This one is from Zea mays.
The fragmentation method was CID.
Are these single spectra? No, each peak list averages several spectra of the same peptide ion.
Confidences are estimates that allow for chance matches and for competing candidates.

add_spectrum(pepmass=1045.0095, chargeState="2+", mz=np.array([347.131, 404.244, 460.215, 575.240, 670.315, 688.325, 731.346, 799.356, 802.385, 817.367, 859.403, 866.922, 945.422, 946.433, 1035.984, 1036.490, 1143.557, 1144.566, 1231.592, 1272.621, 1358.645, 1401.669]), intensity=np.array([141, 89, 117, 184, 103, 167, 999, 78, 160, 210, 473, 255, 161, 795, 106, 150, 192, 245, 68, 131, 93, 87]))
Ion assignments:
| m/z | ion |
|---|---|
| 347.131 | b3 |
| 404.244 | y4 |
| 460.215 | b4 |
| 575.240 | b5 |
| 670.315 | b6-H2O |
| 688.325 | b6 |
| 731.346 | y7 |
| 799.356 | b7-H2O |
| 802.385 | y8 |
| 817.367 | b7 |
| 859.403 | y9 |
| 945.422 | b8 |
| 946.433 | y10 |
| 1035.984 | p-H2O²⁺ |
| 1036.490 | p-NH3²⁺ |
| 1143.557 | b10 |
| 1144.566 | y12 |
| 1272.621 | y13 |
| 1358.645 | b13 |
| 1401.669 | y14 |
Candidate: C[Carbamidomethyl]SVLDLEQVVSGAPDDGTVK - 99%
Elemental formula: C87H145N23O34S | Monoisotopic mass: 2088.0045 Da